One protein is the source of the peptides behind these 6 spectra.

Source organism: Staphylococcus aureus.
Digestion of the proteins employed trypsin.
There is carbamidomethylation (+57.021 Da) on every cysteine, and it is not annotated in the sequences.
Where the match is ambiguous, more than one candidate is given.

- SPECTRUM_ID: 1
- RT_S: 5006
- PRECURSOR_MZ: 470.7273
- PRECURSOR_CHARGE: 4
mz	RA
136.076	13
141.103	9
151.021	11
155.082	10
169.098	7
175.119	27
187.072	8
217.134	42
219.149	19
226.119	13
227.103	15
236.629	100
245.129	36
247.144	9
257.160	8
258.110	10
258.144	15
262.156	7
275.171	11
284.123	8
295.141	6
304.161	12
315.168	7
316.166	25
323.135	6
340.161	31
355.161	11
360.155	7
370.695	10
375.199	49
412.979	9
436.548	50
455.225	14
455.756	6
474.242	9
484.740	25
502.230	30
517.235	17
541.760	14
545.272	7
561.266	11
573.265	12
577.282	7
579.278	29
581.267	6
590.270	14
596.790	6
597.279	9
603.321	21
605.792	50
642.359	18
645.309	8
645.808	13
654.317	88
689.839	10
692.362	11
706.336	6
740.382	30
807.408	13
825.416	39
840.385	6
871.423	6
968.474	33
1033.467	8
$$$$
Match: AGEPFAPGANPMHGRDQK
Match confidence: near certain, 99%
Fragment matches: 275.171: y2, 603.321: y5, 740.382: y6, 370.695: y6++, 871.423: y7, 968.474: y8, 484.740: y8++, 541.760: y9++, 577.282: y10++, 605.792: y11++, 654.317: y12++, 436.548: y12+++, 689.839: y13++, 258.110: b3, 355.161: b4, 502.230: b5, 573.265: b6, 257.160: y2-H2O, 258.144: y2-NH3, 596.790: y11-H2O++, 597.279: y11-NH3++, 645.309: y12-H2O++, 645.808: y12-NH3++, 545.272: a6, 226.119: APG internal, 284.123: GEP internal, 316.166: PFA internal, 340.161: PGAN internal, 579.278: PMHGR internal

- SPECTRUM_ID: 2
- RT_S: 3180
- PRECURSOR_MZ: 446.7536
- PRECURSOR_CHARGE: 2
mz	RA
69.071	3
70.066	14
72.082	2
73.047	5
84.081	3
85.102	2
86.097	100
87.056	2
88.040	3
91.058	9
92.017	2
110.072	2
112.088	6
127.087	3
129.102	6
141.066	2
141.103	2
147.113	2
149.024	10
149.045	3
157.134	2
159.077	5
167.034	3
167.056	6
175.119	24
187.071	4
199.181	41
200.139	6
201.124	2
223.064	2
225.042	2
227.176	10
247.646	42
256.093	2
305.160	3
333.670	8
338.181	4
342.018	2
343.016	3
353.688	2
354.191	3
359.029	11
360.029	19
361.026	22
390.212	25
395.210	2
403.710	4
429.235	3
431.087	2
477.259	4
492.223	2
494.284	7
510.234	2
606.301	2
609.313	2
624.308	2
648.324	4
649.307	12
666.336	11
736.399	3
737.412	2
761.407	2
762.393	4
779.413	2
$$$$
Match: IIGDYRR
Match confidence: near certain, 98%
Fragment matches: 175.119: y1, 494.284: y3, 609.313: y4, 305.160: y4++, 666.336: y5, 333.670: y5++, 779.413: y6, 390.212: y6++, 227.176: b2, 477.259: y3-NH3, 648.324: y5-H2O, 649.307: y5-NH3, 761.407: y6-H2O, 762.393: y6-NH3, 199.181: a2, 492.223: GDYR internal, 86.097: imm(L/I), 88.040: imm(D), 112.088: imm(R-NH3)

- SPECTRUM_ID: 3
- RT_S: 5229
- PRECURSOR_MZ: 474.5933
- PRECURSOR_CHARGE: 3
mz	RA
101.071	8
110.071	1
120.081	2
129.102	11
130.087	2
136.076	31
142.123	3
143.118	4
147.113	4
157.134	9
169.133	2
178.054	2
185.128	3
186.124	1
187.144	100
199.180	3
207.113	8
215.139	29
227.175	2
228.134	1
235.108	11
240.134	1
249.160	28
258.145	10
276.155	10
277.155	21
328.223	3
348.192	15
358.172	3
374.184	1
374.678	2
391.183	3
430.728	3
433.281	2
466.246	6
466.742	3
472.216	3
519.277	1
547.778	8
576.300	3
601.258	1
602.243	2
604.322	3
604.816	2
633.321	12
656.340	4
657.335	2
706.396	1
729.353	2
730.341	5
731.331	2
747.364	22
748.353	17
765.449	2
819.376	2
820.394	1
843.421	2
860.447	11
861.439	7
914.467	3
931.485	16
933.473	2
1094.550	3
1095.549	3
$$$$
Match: TLLYAINGGKDEK
Match confidence: near certain, 99%
Fragment matches: 147.113: y1, 276.155: y2, 391.183: y3, 519.277: y4, 576.300: y5, 633.321: y6, 747.364: y7, 374.184: y7++, 860.447: y8, 430.728: y8++, 931.485: y9, 466.246: y9++, 1094.550: y10, 547.778: y10++, 604.322: y11++, 215.139: b2, 328.223: b3, 129.102: y1-H2O, 130.087: y1-NH3, 258.145: y2-H2O, 729.353: y7-H2O, 730.341: y7-NH3, 843.421: y8-NH3, 914.467: y9-NH3, 187.144: a2, 157.134: AI-CO internal, 185.128: AI internal, 186.124: GK internal, 199.180: LL-CO internal, 207.113: YA-CO internal, 227.175: LL internal, 228.134: IN internal, 235.108: YA internal, 249.160: LY-CO internal, 277.155: LY internal, 348.192: LYA internal, 358.172: GGKD internal, 136.076: imm(Y), 1095.549: y10 13C

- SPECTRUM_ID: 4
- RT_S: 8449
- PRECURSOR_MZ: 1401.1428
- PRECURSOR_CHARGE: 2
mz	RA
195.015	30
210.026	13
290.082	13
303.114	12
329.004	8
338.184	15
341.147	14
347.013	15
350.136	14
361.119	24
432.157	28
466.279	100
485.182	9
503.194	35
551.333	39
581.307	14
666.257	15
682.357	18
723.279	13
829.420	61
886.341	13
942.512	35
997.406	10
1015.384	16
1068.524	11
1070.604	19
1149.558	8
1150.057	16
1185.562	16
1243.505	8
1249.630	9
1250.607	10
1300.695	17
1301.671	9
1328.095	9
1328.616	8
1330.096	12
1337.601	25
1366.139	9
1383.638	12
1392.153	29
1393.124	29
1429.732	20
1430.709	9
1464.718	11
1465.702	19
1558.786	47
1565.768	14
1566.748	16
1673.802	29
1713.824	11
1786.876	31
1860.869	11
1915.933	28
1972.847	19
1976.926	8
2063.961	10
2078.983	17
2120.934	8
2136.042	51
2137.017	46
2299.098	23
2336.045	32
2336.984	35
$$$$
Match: AACEAYGYELDEETEKIFTDYRK
Match confidence: very likely, 90%
Fragment matches: 466.279: y3, 581.307: y4, 682.357: y5, 829.420: y6, 942.512: y7, 1070.604: y8, 1300.695: y10, 1429.732: y11, 1558.786: y12, 1673.802: y13, 1786.876: y14, 1915.933: y15, 2078.983: y16, 2136.042: y17, 1068.524: y17++, 2299.098: y18, 1150.057: y18++, 1185.562: y19++, 1330.096: y21++, 303.114: b3, 432.157: b4, 503.194: b5, 666.257: b6, 723.279: b7, 886.341: b8, 1015.384: b9, 1243.505: b11, 1972.847: b17, 1328.095: b22++, 485.182: b5-H2O, 1392.153: prec-H2O++, 290.082: CE internal, 350.136: GYE internal, 361.119: ACE internal

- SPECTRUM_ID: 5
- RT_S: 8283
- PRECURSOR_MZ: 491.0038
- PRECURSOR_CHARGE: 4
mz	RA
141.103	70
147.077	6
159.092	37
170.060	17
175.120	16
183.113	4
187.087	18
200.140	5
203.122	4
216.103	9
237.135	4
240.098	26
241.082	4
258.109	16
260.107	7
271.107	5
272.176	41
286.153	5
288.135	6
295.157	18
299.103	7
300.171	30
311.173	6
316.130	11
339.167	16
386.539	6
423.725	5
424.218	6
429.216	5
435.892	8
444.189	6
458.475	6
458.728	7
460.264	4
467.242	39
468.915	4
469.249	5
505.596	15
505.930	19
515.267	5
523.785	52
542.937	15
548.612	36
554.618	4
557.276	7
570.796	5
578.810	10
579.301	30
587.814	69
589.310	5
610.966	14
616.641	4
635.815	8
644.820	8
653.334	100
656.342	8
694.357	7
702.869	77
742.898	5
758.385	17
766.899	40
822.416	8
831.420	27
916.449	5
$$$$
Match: LWEQVMQLSKEERER
Match confidence: near certain, 99%
Fragment matches: 175.120: y1, 460.264: y3, 589.310: y4, 295.157: y4++, 423.725: y6++, 467.242: y7++, 523.785: y8++, 587.814: y9++, 653.334: y10++, 435.892: y10+++, 702.869: y11++, 468.915: y11+++, 766.899: y12++, 831.420: y13++, 554.618: y13+++, 616.641: y14+++, 300.171: b2, 429.216: b3, 557.276: b4, 656.342: b5, 286.153: y2-H2O, 916.449: y7-NH3, 458.728: y7-NH3++, 515.267: y8-NH3++, 578.810: y9-H2O++, 579.301: y9-NH3++, 644.820: y10-NH3++, 694.357: y11-NH3++, 758.385: y12-NH3++, 822.416: y13-H2O++, 272.176: a2, 240.098: EQ-H2O internal, 258.109: EQ internal, 260.107: MQ internal, 288.135: WE-CO internal, 316.130: WE internal, 444.189: WEQ internal, 159.092: imm(W), 469.249: y11+++ 13C

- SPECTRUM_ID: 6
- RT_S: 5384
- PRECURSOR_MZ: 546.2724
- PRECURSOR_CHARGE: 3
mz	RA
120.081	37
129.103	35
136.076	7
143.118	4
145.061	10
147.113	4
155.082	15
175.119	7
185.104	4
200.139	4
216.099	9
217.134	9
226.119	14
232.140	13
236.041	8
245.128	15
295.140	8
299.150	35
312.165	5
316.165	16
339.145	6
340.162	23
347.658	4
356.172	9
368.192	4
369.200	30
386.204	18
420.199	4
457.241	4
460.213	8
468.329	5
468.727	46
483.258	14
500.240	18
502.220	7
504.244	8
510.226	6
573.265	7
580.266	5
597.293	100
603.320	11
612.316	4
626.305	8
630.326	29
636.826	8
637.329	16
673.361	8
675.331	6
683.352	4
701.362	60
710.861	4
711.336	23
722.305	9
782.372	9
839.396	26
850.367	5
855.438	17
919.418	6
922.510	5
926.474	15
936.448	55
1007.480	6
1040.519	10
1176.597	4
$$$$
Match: KAGEPFAPGANPMHGR
Match confidence: near certain, 99%
Fragment matches: 175.119: y1, 232.140: y2, 369.200: y3, 185.104: y3++, 500.240: y4, 597.293: y5, 299.150: y5++, 711.336: y6, 356.172: y6++, 782.372: y7, 839.396: y8, 420.199: y8++, 936.448: y9, 468.727: y9++, 1007.480: y10, 504.244: y10++, 626.305: y12++, 200.139: b2, 386.204: b4, 483.258: b5, 630.326: b6, 701.362: b7, 855.438: b9, 926.474: b10, 1040.519: b11, 580.266: y5-NH3, 347.658: y6-NH3++, 919.418: y9-NH3, 460.213: y9-NH3++, 120.081: b3-H2O++, 368.192: b4-H2O, 612.316: b6-H2O, 683.352: b7-H2O, 155.082: PG internal, 217.134: PF-CO internal, 226.119: APG internal, 245.128: PF internal, 316.165: PFA internal, 340.162: PGAN internal

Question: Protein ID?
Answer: Formate acetyltransferase (pflB, Q99WZ7).

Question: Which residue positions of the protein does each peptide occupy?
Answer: LWEQVMQLSKEERER (54-68), AACEAYGYELDEETEKIFTDYRK (121-143), IIGDYRR (178-184), TLLYAINGGKDEK (436-448), KAGEPFAPGANPMHGR (619-634), AGEPFAPGANPMHGRDQK (620-637).

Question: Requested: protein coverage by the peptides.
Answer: Residues covered: 77; residues in the protein: 749; coverage: 10%.